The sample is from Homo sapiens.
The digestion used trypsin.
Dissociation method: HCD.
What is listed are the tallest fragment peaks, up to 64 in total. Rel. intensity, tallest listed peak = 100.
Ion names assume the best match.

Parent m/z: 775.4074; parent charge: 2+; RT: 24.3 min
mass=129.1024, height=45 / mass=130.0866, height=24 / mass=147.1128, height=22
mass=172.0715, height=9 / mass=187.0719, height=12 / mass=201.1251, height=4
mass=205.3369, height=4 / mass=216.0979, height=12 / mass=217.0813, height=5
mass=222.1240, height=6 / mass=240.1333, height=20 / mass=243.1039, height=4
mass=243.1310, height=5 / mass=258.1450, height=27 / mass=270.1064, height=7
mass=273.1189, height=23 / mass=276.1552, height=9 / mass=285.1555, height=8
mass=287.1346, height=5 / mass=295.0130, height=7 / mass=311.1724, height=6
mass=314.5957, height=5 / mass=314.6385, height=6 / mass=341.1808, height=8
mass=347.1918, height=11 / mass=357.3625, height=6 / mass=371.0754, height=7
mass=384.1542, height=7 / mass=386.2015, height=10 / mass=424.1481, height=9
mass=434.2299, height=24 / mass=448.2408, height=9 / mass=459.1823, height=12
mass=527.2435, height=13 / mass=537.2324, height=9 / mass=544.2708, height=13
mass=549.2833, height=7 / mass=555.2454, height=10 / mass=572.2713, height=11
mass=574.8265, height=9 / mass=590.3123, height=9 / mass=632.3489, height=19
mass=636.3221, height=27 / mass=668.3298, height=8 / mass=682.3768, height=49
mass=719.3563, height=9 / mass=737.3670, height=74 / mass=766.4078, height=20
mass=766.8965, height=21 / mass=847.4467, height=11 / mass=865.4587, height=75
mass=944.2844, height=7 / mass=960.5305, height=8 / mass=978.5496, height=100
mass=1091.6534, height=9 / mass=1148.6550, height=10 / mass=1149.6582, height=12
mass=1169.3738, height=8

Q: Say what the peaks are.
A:
y9: 978.5496
y8: 865.4587
y7: 737.3670
y13++: 682.3768
y1-H2O: 129.1024
y2-H2O: 258.1450
y6: 636.3221
y1-NH3: 130.0866
internal TNG: 273.1189
y1: 147.1128
precursor-NH3++: 766.8965
precursor-H2O++: 766.4078
a6: 544.2708
b5: 459.1823
y11 M+1: 1149.6582
b2: 187.0719
internal TN: 216.0979
b6: 572.2713
y8-H2O: 847.4467
y3: 347.1918
y11: 1148.6550
internal TNGI: 386.2015
b6-NH3: 555.2454
y4: 448.2408
y11++: 574.8265
y7-H2O: 719.3563
y2: 276.1552
internal NG: 172.0715
y9-H2O: 960.5305
b7-NH3: 668.3298
internal NGI: 285.1555
y5: 549.2833
b3-H2O: 270.1064
b4-H2O: 384.1542
internal DT: 217.0813

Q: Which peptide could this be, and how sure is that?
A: ADTNGIIKTSTTAEK
Confidence in the match: very high
Also possible: none in contention

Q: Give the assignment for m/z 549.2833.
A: The peak at m/z 549.2833 comes from y5, that is, the last 5 residues (TTAEK), charge 1+.

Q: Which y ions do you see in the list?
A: y1, y2, y3, y4, y5, y6, y7, y8, y9, y11 and y13.